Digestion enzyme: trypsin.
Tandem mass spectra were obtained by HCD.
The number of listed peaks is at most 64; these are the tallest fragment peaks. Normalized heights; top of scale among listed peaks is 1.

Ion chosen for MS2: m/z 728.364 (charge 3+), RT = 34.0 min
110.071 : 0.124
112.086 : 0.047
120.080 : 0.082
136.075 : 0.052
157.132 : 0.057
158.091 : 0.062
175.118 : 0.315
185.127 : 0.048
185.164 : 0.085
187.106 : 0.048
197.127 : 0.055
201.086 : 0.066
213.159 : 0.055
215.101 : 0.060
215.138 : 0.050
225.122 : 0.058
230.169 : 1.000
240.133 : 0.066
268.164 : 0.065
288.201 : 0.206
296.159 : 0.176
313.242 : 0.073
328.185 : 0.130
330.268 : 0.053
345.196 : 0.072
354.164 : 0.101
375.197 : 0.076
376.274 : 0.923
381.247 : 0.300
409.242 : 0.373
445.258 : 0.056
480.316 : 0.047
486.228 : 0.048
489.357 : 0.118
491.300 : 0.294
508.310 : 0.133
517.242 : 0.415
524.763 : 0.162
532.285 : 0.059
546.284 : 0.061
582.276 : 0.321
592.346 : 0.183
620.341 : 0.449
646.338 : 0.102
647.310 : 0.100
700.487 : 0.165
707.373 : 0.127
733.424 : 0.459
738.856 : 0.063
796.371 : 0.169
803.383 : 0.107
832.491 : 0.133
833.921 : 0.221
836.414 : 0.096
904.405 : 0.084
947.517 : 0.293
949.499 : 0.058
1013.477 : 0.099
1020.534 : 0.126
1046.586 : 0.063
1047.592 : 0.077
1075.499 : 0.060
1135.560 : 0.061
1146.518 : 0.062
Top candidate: [TMT6plex]-DGDFRLDDALEDTDK[TMT6plex]
Probability correct: 99%
Share of listed intensity explained: 48%
Bond coverage: 10 of 14
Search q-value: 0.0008
Observed mass: 2182.070 Da
Order not fixed by the main ion series: G2-D3, F4-D7
Fragment ions: cleaved tag = 230.169, y1 = 376.274, b3 = 517.242, b8²⁺ = 582.276, y2 = 491.300, y12²⁺ = 833.921, y3 = 592.346, b12²⁺ = 796.371, b7²⁺ = 524.763, y4 = 707.373, y7 = 1020.534, b5-NH3 = 803.383, y5 = 836.414, b14²⁺ = 904.405, imm(F) = 120.080, b1 = 345.196, b11²⁺ = 738.856, b8-NH3 = 1146.518, y8 = 1135.560, internal DFRL = 532.285, y6 = 949.499, imm(R-NH3) = 112.086